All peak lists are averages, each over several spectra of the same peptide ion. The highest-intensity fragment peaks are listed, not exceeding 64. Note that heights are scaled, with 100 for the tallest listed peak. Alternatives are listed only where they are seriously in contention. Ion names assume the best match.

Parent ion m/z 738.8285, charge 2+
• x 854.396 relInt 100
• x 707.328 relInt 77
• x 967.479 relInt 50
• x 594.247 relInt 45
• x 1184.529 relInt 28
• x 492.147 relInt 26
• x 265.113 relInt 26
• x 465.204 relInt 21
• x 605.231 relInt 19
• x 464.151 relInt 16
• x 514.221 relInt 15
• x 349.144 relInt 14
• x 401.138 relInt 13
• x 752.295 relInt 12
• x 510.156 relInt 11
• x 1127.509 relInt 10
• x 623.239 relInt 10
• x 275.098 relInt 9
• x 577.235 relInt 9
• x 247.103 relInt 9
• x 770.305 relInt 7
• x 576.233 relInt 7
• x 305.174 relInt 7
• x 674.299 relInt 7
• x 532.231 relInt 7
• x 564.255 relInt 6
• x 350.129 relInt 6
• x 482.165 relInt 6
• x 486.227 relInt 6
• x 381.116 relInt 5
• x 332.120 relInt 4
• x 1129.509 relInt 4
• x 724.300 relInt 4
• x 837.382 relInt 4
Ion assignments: 305.174 y3 | 465.204 y4 | 594.247 y5 | 707.328 y6 | 854.396 y7 | 967.479 y8 | 1127.509 y9 | 564.255 y9^2 | 1184.529 y10 | 674.299 y11^2 | 350.129 b3 | 510.156 b4 | 623.239 b5 | 770.305 b6 | 576.233 y5-H2O | 275.098 b2-H2O | 332.120 b3-H2O | 492.147 b4-H2O | 605.231 b5-H2O | 752.295 b6-H2O | 265.113 a2 | 482.165 a4 | 381.116 internal YGC(+57.02)
Top candidate: EYGC(+57.02)LFLEC(+57.02)SAK 99%
Bond coverage: 9 of 11
Residues the ladder does not order: S10-K12

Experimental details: Sample: Zea mays. MS/MS fragmentation: CID.